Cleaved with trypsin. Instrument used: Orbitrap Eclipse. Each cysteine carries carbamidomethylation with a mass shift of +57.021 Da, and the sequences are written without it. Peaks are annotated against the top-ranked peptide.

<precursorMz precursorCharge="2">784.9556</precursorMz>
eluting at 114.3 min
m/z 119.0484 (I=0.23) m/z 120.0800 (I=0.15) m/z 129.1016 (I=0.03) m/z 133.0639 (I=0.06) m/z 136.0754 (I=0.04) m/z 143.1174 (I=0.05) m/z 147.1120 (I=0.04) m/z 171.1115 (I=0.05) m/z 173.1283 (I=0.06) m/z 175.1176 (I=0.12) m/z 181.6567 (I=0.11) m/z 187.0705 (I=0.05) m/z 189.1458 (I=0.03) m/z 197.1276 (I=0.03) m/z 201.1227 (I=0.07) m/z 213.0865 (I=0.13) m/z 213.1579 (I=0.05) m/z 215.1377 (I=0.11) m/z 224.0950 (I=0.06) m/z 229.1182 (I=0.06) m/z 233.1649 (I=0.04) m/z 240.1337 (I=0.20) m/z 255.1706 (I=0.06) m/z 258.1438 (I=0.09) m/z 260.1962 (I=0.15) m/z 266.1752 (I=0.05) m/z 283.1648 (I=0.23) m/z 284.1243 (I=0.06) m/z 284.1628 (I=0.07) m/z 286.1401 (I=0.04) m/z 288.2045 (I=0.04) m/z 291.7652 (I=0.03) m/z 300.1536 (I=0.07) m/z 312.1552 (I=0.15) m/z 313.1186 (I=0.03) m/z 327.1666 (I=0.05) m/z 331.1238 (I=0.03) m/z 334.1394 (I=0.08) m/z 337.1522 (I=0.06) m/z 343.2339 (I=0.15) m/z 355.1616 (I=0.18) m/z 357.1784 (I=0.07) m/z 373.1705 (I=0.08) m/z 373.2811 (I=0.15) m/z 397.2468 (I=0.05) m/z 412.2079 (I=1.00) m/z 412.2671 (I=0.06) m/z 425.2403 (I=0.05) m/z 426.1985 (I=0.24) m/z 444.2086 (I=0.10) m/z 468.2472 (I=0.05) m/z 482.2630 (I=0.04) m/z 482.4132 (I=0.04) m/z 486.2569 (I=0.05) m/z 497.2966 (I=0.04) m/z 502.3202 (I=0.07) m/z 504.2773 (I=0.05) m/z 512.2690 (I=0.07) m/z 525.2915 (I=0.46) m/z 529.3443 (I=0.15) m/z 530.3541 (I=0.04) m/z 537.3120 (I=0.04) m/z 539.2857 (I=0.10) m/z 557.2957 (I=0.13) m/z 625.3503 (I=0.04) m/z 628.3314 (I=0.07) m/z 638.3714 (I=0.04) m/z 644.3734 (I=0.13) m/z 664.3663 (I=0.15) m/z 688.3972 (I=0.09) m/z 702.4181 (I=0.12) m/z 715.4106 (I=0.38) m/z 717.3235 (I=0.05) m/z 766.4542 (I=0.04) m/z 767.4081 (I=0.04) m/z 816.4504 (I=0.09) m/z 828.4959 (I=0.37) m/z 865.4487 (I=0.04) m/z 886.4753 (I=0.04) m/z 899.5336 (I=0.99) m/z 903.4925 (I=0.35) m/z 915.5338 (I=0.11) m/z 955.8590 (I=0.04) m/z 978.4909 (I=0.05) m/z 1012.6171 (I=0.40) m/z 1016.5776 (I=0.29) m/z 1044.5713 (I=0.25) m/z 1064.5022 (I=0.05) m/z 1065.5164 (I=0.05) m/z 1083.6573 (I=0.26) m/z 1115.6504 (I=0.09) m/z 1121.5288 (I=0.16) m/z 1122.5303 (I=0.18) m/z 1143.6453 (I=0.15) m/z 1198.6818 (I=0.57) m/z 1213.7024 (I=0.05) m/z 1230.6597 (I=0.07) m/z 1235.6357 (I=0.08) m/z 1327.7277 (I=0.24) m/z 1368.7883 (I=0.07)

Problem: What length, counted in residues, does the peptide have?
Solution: 15 residues.

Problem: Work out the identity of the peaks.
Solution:
173.1283	a(2)
175.1176	y(1)
201.1227	b(2)
240.1337	b(3)-H2O
258.1438	b(3)
286.1401	internal GID
288.2045	y(2)
300.1536	internal IDA
357.1784	internal DQL
373.1705	internal SGID
468.2472	b(5)-H2O
486.2569	b(5)
529.3443	y(4)
539.2857	b(6)-H2O
557.2957	b(6)
644.3734	y(5)
715.4106	y(6)
828.4959	y(7)
899.5336	y(8)
1012.6171	y(9)
1083.6573	y(10)
1198.6818	y(11)
1368.7883	y(13)

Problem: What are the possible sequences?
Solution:
1) LSGIDAIALADQLIR (0.99)

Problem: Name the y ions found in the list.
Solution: y1, y2, y4, y5, y6, y7, y8, y9, y10, y11 and y13.